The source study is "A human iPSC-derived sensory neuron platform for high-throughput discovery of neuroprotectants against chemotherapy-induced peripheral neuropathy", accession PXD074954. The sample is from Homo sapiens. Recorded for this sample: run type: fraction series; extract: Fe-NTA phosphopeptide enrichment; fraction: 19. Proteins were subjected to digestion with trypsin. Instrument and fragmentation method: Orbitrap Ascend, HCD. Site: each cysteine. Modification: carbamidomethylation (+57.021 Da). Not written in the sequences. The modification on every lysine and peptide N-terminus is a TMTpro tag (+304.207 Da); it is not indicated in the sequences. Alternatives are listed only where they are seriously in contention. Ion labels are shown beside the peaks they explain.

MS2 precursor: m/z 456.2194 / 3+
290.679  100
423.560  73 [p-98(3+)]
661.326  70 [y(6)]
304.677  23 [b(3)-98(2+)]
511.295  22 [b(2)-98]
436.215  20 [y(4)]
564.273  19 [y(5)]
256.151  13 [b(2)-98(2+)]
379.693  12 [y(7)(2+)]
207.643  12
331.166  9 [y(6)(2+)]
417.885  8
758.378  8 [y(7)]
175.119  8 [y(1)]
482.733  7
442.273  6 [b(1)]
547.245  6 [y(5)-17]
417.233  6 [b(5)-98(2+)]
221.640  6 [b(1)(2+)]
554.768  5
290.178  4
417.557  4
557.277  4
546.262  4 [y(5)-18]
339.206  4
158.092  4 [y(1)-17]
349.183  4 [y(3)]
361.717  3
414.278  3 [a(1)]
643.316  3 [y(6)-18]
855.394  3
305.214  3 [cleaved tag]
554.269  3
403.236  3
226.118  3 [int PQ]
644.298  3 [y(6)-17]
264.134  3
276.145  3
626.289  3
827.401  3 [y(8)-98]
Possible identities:
  HS[Phospho]PPQSSSR - 0.99
Calculated mass: 1365.6363 Da
Error: +0.1 ppm
Share of listed intensity explained: 66%
Species: Homo sapiens
Precursor neutral mass: 1365.636 Da
Cleavage: one end was not made by the enzyme
Stretches of unproven order: none